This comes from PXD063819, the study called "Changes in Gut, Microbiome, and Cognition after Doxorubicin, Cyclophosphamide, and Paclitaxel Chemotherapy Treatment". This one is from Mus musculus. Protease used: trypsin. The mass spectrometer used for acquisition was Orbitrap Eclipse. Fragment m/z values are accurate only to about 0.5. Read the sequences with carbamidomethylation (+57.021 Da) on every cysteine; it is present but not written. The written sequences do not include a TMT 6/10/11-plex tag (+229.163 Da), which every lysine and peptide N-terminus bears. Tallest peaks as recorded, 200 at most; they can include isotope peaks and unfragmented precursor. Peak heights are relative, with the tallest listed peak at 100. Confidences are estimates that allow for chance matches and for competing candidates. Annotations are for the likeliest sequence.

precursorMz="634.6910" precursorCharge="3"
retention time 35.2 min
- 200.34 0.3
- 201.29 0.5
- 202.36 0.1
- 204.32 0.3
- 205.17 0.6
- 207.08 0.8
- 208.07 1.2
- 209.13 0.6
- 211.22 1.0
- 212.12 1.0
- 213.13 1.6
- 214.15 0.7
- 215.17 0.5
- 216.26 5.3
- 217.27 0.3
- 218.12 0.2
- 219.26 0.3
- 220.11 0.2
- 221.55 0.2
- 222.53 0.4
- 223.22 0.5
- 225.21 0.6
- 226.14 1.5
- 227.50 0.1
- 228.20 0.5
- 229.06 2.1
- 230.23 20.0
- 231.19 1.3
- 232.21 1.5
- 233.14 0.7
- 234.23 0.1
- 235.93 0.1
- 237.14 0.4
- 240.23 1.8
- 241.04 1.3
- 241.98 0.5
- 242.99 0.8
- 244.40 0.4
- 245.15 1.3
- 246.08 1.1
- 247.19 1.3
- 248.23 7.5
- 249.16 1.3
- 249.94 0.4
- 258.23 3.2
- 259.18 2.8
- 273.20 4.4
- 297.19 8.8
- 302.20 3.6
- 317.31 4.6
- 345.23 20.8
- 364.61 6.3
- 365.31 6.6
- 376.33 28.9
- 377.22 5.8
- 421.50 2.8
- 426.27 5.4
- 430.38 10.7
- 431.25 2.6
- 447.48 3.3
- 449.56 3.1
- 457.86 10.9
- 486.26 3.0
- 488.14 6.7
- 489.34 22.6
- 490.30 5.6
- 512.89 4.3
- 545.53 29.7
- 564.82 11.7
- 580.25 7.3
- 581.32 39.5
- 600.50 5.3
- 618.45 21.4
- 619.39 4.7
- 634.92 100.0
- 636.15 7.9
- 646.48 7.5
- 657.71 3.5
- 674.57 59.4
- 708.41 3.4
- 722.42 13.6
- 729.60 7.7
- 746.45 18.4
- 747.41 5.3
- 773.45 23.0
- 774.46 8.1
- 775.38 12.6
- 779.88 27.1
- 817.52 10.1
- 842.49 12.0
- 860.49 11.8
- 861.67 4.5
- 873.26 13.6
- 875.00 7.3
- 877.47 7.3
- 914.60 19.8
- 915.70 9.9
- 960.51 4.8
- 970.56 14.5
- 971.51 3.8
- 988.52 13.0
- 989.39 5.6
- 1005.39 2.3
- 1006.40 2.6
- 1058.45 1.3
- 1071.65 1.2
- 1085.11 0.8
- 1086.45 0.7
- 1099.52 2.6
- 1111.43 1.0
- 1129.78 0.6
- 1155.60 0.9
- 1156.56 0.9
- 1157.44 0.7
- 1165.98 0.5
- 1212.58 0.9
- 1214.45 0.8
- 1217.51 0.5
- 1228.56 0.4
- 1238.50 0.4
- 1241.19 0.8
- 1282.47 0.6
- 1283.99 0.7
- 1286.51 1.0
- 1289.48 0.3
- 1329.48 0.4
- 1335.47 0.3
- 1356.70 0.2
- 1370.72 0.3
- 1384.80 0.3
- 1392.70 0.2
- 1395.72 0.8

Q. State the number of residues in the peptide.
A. It contains 13 residues.

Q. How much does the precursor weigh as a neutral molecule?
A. By the relation M = (m/z − 1.00728) × 3, M is 1901.051 Da.

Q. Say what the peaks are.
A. y_2(2+) at 245.15; b_1 at 317.31; y_1 at 376.33; y_1 M+1 at 377.22; b_2 at 430.38; b_2 M+1 at 431.25; y_6(2+) at 457.86; y_2 at 489.34; y_2 M+1 at 490.30; y_7-H2O(2+) at 512.89; b_3 at 545.53; y_3-H2O at 600.50; y_3 at 618.45; y_3 M+1 at 619.39; b_4 at 674.57; y_4 at 746.45; y_4 M+1 at 747.41; b_5 at 773.45; b_5 M+1 at 774.46; y_5 at 817.52; b_6-H2O at 842.49; b_6 at 860.49; b_6 M+1 at 861.67; y_6 at 914.60; y_6 M+1 at 915.70; b_7-H2O at 970.56; b_7 at 988.52; b_7 M+1 at 989.39

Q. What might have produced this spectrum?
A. SLDEVSQPAQELK [99%]